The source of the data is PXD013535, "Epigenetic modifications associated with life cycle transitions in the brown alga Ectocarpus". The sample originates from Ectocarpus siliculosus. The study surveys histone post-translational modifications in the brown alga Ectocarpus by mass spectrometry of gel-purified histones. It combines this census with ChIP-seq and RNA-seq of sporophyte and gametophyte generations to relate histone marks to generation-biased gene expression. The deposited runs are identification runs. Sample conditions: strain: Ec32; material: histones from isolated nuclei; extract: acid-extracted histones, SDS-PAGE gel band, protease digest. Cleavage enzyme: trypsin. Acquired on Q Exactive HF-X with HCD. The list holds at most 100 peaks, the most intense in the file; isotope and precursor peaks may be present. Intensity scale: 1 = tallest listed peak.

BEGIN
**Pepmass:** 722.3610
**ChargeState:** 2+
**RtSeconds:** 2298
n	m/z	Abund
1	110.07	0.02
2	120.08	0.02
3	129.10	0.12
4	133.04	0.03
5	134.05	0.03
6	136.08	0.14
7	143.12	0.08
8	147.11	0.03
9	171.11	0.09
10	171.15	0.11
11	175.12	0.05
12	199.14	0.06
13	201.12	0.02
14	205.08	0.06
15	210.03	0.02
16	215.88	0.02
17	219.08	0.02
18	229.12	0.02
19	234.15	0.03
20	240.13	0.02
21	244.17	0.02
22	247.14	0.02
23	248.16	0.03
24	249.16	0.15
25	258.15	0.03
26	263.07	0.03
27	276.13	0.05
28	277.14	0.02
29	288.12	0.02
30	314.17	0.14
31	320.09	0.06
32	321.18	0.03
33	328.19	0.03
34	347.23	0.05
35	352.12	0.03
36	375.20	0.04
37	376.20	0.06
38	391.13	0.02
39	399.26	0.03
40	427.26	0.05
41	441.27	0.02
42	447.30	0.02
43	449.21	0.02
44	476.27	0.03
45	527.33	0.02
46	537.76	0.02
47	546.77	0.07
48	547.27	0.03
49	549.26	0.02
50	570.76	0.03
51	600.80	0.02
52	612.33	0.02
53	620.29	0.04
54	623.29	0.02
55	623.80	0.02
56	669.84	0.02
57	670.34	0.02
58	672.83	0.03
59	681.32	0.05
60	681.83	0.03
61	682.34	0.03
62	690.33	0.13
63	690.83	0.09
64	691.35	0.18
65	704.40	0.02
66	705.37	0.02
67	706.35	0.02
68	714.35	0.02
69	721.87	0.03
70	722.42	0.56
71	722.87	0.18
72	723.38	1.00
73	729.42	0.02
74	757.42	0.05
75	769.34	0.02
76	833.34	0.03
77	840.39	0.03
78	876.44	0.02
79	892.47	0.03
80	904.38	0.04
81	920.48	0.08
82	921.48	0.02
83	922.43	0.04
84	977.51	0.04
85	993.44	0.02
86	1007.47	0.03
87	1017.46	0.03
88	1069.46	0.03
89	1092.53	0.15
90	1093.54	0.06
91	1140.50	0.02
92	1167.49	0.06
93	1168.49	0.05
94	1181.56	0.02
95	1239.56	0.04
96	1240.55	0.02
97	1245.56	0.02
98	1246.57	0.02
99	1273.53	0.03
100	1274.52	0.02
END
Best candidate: VVDLIAHM(+15.99)AKEDS - 99%
Molecular formula: C61H102N16O22S
Monoisotopic mass: 1442.7075 Da
Intensity explained: 12%
Cleavages seen: 9 of 12
From protein: glyceraldehyde-3-phosphate dehydrogenase (phosphorylating) (TPI/GAP, D7FP79)
Protein positions: 575-587
Neutral mass: 1442.707 Da
Residues whose order the peaks leave open: H7-M8, A9-E11
Annotation: [(314.17, "b3"), (171.15, "a2"), (199.14, "b2"), (427.26, "b4"), (904.38, "y8"), (399.26, "a4"), (1017.46, "y9"), (840.39, "y8-CH4SO"), (672.83, "y12²⁺"), (833.34, "y7"), (623.80, "y11²⁺ 13C"), (669.84, "b12²⁺"), (670.34, "b12²⁺ 13C"), (623.29, "y11²⁺"), (549.26, "y5"), (110.07, "imm(H)"), (612.33, "b11²⁺")]